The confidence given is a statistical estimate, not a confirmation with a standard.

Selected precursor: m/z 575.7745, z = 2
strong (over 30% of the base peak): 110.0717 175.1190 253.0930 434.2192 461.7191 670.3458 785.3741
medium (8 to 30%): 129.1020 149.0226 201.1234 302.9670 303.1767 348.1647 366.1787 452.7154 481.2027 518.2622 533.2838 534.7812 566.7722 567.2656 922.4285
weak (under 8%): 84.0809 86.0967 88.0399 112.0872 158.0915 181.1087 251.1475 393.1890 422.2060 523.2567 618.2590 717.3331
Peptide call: DLHDHVMQR
How sure: near certain, 99%
Chemical formula: C47H75N17O15S | Calculated monoisotopic mass: 1149.5349 Da | Share of listed intensity explained: 89% | Bond coverage: 8 of 8 | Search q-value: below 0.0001 | Observed mass: 1149.534 Da | Stretches of unproven order: none
Peaks accounted for: L/I immonium (86.0967) | a1 (88.0399) | H immonium (110.0717) | R-NH3 immonium (112.0872) | y1-NH3 (158.0915) | y1 (175.1190) | a2 (201.1234) | int. HD (253.0930) | y2 (303.1767) | b3-H2O (348.1647) | b3 (366.1787) | y6²⁺ (393.1890) | y3 (434.2192) | y7-H2O²⁺ (452.7154) | y7²⁺ (461.7191) | b4 (481.2027) | y8²⁺ (518.2622) | y4 (533.2838) | parent-H2O²⁺ (566.7722) | parent-NH3²⁺ (567.2656) | b5 (618.2590) | y5 (670.3458) | b6 (717.3331) | y6 (785.3741) | y7 (922.4285)

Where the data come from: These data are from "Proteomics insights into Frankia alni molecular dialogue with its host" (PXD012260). The sample was taken from Frankia alni ACN14a. Recorded for this sample: strain: ACN14a. Enzyme used for proteolysis: trypsin. Acquisition instrument: Q Exactive.